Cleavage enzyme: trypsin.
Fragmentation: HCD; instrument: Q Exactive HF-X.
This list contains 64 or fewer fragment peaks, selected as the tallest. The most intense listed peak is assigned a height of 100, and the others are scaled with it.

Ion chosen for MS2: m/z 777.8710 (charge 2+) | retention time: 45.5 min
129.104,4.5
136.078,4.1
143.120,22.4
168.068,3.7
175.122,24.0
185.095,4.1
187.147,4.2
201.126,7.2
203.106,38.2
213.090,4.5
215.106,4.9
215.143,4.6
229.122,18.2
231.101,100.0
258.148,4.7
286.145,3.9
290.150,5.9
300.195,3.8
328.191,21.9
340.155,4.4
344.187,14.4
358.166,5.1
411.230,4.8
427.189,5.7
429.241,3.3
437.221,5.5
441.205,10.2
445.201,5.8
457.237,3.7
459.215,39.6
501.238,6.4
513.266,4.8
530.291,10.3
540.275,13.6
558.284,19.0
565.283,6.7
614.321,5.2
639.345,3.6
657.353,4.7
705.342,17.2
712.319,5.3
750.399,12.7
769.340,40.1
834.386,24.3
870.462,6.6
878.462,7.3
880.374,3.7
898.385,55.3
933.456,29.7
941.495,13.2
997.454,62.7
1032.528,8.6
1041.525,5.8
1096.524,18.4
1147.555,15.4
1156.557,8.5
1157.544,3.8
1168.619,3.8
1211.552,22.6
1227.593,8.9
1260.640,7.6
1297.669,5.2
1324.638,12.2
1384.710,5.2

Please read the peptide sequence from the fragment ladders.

With a charge of 2+, the precursor at m/z 777.8710 amounts to 1553.727 Da as a neutral molecule.

y series read C-terminus first; origin at water plus a proton (19.018):
y1 175.122: +156.104 = R
y2 290.150: +115.028 = D
y3 437.221: +147.071 = F
y4 565.283: +128.062 = Q
y5 712.319: +147.036 = M(+15.99)
y6 769.340: +57.021 = G
y7 898.385: +129.045 = E
y8 997.454: +99.069 = V
y9 1096.524: +99.070 = V
y10 1211.552: +115.028 = D
y11 1324.638: +113.086 = L/I
Remainder from the last y ion to MH+: 230.10 = maybe E + T, or M + V; order not shown

b series, N-terminal residue first, counted from a proton (1.007):
b2 231.101: +230.094 = maybe E + T, or M + V; order not shown
b3 344.187: +113.086 = L/I
b4 459.215: +115.028 = D
b5 558.284: +99.069 = V
b6 657.353: +99.069 = V

Reading, N- to C-terminus: [gap 230.094]LDVVEGM[Oxidation]QFDR (unresolved stretches are given as masses). Read L as L or I.

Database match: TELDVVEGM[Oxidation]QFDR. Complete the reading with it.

- TE: calculated 230.090, observed 230.094
Total: 1553.703 Da calculated, 1553.727 Da from the precursor.

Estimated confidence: confident
Fragment annotation: 175.122 = y1; 290.150 = y2; 437.221 = y3; 565.283 = y4; 712.319 = y5; 769.340 = y6; 898.385 = y7; 997.454 = y8; 1096.524 = y9; 1211.552 = y10; 1324.638 = y11; 231.101 = b2; 344.187 = b3; 459.215 = b4; 558.284 = b5; 657.353 = b6; 705.342 = y6-CH4SO; 834.386 = y7-CH4SO; 880.374 = y7-H2O; 933.456 = y8-CH4SO; 1032.528 = y9-CH4SO; 1147.555 = y10-CH4SO; 1260.640 = y11-CH4SO; 213.090 = b2-H2O; 441.205 = b4-H2O; 540.275 = b5-H2O; 639.345 = b6-H2O; 203.106 = a2; 530.291 = a5; 201.126 = internal LD-CO; 215.106 = internal DV; 229.122 = internal LD; 286.145 = internal VEG; 328.191 = internal LDV; 340.155 = internal ELD-H2O; 358.166 = internal ELD; 457.237 = internal ELDV